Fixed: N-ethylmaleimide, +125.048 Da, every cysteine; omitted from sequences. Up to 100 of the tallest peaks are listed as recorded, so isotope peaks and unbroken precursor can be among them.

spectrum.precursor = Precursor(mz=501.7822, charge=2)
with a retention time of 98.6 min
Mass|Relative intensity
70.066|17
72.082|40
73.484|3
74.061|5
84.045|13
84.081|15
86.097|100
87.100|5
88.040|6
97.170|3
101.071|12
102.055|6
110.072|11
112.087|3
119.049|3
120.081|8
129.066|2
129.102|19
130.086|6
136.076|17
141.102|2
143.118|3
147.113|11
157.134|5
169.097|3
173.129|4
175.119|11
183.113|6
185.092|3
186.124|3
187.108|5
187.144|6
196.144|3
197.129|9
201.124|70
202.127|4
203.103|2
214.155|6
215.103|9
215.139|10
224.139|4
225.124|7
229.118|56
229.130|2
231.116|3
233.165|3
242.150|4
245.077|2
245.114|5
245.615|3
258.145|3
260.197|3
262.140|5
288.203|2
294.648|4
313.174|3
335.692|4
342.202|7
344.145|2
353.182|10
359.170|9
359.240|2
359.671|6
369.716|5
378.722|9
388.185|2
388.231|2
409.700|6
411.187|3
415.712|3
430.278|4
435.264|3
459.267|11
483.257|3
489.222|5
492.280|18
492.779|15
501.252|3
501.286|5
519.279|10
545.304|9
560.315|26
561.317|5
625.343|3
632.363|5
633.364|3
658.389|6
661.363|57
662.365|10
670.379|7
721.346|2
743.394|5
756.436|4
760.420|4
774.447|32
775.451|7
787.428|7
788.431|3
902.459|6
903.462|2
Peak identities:
| m/z | ion |
|---|---|
| 72.082 | Imm-V |
| 74.061 | Imm-T |
| 86.097 | Imm-L/I |
| 87.100 | Imm-L/I isotope |
| 88.040 | a1 |
| 112.087 | Imm-R-NH3 |
| 175.119 | y1 |
| 185.092 | int TT-H2O |
| 187.144 | int LT-CO |
| 197.129 | int LT-H2O |
| 201.124 | a2 |
| 202.127 | a2 isotope |
| 203.103 | int TT |
| 215.139 | int LT |
| 229.118 | b2 |
| 342.202 | b3 |
| 378.722 | y7-H2O++ |
| 388.185 | int TTAN |
| 388.231 | y3 |
| 435.264 | y8-H2O++ |
| 459.267 | y4 |
| 560.315 | y5 |
| 561.317 | y5 isotope |
| 661.363 | y6 |
| 662.365 | y6 isotope |
| 756.436 | y7-H2O |
| 774.447 | y7 |
| 775.451 | y7 isotope |
Sequence: DLLTTANVR
Confidence in the match: 99%
Chemical formula: C42H75N13O15; Monoisotopic mass: 1001.5506 Da; Matched intensity: 54%; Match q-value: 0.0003; Protein's organism: Drosophila melanogaster; Precursor neutral mass: 1001.550 Da; Order not shown by the fragments: D1-L2, N7-V8

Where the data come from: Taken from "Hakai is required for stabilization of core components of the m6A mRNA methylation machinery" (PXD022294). Sample organism: Drosophila melanogaster. Sample details: strain: S2R+; material: cells; genotype: control knockdown (lacZ dsRNA). Proteins were digested with trypsin. Instrument: Q Exactive Plus (fragmentation by HCD).